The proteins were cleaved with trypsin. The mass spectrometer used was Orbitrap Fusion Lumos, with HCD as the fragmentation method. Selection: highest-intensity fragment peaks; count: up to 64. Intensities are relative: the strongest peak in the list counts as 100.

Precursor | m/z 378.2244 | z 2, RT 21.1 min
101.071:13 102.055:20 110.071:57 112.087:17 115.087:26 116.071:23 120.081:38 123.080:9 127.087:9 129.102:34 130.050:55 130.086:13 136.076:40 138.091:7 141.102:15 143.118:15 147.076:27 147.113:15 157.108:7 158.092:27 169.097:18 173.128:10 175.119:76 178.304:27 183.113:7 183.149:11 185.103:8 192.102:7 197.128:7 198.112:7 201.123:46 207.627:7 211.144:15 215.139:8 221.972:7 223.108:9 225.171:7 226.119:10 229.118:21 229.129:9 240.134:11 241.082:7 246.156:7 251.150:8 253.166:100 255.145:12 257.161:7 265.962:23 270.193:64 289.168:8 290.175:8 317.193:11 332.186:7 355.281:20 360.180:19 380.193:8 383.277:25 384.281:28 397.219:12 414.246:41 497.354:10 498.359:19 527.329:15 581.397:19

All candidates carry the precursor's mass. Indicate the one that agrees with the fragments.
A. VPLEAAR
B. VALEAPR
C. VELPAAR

C - VELPAAR. How many b and y ions does each candidate match? 4 for A, 1 for B and 7 for C.

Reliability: 99%
Assignments: 175.119 = y1; 246.156 = y2; 317.193 = y3; 414.246 = y4; 207.627 = y4(2+); 527.329 = y5; 229.118 = b2; 157.108 = y1-H2O; 158.092 = y1-NH3; 229.129 = y2-NH3; 397.219 = y4-NH3; 201.123 = a2; 240.134 = int(PAA); 102.055 = imm(E); 112.087 = imm(R-NH3)